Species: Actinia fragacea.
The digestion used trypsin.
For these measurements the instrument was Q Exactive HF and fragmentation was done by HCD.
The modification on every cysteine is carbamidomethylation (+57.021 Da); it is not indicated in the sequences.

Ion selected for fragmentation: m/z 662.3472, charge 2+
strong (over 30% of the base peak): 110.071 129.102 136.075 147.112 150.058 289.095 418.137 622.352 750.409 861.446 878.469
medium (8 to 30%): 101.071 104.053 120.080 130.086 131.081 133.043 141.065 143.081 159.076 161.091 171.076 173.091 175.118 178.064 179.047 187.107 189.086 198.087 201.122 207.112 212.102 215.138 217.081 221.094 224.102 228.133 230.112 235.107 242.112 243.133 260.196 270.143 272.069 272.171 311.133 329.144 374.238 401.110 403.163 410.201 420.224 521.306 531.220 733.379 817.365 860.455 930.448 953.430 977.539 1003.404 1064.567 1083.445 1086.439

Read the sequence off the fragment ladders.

Converting the precursor at m/z 662.3472 (2+) to neutral mass gives 1322.680 Da.

Reading the y ions from the C-terminus, with water plus a proton (19.018) as the start:
y1 147.112: +128.094 = K
y2 260.196: +113.084 = L/I
y3 374.238: +114.042 = N
y4 521.306: +147.068 = F
y5 622.352: +101.046 = T
y6 750.409: +128.057 = Q
y7 878.469: +128.060 = Q
y8 977.539: +99.070 = V
y9 1064.567: +87.028 = S
The gap from the last y ion to the whole peptide (MH+) is 259.12, which corresponds to a mass that would fit K + M

Partial sequence: (259.12 Da)SVQQTFNLK. Leu and Ile weigh the same, so both are written L.

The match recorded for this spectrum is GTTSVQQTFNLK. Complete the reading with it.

- GTT: calculated 259.117, observed 259.12
The whole peptide comes to 1322.683 Da, against 1322.680 measured.

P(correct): 99%
Fragment assignments:
m/z 147.11: y1
m/z 260.20: y2
m/z 374.24: y3
m/z 521.31: y4
m/z 622.35: y5
m/z 750.41: y6
m/z 878.47: y7
m/z 977.54: y8
m/z 1064.57: y9
m/z 159.08: b2
m/z 129.10: y1-H2O
m/z 130.09: y1-NH3
m/z 733.38: y6-NH3
m/z 860.46: y7-H2O
m/z 861.45: y7-NH3
m/z 141.07: b2-H2O
m/z 242.11: b3-H2O
m/z 329.14: b4-H2O
m/z 131.08: a2
m/z 101.07: imm Q
m/z 120.08: imm F